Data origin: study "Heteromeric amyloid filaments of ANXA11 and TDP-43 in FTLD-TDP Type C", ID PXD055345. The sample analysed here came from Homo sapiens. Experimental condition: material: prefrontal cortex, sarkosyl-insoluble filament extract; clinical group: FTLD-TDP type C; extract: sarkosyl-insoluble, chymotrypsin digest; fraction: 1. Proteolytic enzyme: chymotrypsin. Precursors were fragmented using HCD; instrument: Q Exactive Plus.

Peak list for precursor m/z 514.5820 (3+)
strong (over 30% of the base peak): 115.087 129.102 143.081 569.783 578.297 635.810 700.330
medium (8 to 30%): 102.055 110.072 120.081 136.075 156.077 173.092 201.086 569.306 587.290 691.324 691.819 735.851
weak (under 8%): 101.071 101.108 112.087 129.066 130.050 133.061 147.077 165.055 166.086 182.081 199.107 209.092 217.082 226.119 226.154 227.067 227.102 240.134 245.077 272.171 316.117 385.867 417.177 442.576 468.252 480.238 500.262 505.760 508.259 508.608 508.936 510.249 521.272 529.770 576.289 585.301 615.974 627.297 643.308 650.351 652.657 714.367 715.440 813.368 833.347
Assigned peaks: E immonium = 102.055; R-NH3 immonium = 112.087; a2 = 115.087; y1 = 133.061; b2 = 143.081; internal AE-CO = 173.092; internal AE = 201.086; internal TD = 217.082; internal ED-H2O = 227.067; internal ED = 245.077; y8++ = 480.238; y4 = 500.262; y9++ = 529.770; internal PVRTD = 569.306; y10-NH3++ = 569.783; y10++ = 578.297; y5 = 587.290; y11-NH3++ = 627.297; y11++ = 635.810; y12-H2O++ = 691.324; y12-NH3++ = 691.819; y12++ = 700.330; y13++ = 735.851
Interpretation: AAEDPVRTDSPRNN
Certainty: 99%
Other possibilities: none
Modified residues: none
Formula: C61H100N22O25
Calculated monoisotopic mass: 1540.7230 Da
Precursor mass error: +0.8 ppm
Share of listed intensity explained: 61%
Bond coverage: 9 of 13
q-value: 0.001
From protein: Voltage-dependent N-type calcium channel subunit alpha-1B (CACNA1B, Q00975)
Taxon: Homo sapiens
Observed mass: 1540.724 Da
Specificity: one end was not made by the enzyme